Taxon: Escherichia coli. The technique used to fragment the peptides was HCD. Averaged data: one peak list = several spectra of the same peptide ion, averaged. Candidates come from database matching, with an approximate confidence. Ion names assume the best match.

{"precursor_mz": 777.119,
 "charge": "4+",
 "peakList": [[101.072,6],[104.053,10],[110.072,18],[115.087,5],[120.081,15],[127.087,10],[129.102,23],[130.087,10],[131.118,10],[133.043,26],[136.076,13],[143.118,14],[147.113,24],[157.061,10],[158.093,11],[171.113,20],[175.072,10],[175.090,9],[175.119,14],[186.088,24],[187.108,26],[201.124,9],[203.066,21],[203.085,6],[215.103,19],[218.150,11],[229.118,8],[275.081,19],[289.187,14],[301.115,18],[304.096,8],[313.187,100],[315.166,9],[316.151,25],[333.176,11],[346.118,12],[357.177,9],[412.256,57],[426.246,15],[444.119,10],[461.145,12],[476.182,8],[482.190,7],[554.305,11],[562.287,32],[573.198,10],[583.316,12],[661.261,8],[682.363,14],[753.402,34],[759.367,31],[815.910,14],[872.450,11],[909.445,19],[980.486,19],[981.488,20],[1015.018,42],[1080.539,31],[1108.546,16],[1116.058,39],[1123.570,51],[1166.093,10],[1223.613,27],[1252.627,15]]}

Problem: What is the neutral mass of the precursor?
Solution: The expression (m/z − 1.00728) × 4 evaluates to 3104.447 Da.

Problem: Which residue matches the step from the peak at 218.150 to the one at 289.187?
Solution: The gap comes to 71.037. The residue that fits is alanine (A), residue mass 71.037.

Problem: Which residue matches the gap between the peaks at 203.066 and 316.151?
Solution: The two peaks differ by 113.085; this matches leucine or isoleucine (L/I), residue mass 113.084.

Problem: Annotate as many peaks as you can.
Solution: 147.113 is y1 +K, 218.150 is y2 +A, 289.187 is y3 +A, 426.246 is y4 +H, 554.305 is y5 +Q, 682.363 is y6 +Q, 753.402 is y7 +A, 1123.570 is y10 +PC[+57.0215]I, 562.287 is y10^2, 759.367 is y14^2, 815.910 is y15^2 +I, 872.450 is y16^2 +L, 1015.018 is y19^2 +GDL, 1080.539 is y20^2 +M, 1116.058 is y21^2 +A, 203.066 is b2 +SD, 316.151 is b3 +L, 476.182 is b4 +C[+57.0215], 661.261 is b6 +NA, 129.102 is y1-H2O, 130.087 is y1-NH3, 201.124 is y2-NH3, 573.198 is b5-NH3, 175.072 is a2, 143.118 is internal-VA-CO, 158.093 is internal-NA-CO, 171.113 is internal-VA, 175.090 is internal-AM-CO, 186.088 is internal-NA, 187.108 is internal-DV-CO, 203.085 is internal-AM, 215.103 is internal-DV, 229.118 is internal-DL, 275.081 is internal-C[+57.0215]N, 301.115 is internal-NAD, 304.096 is internal-MGD, 313.187 is internal-IAQ, 346.118 is internal-C[+57.0215]NA, 357.177 is internal-ADVA, 461.145 is internal-C[+57.0215]NAD, 101.072 is imm Q, 104.053 is imm M, 110.072 is imm H, 133.043 is imm C(cam)

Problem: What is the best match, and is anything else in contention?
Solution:
1. SDLC[+57.0215]NADVAMGDLLIHEGAPC[+57.0215]IAQQHAAK: very strong

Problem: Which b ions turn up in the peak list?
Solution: b2, b3, b4 and b6.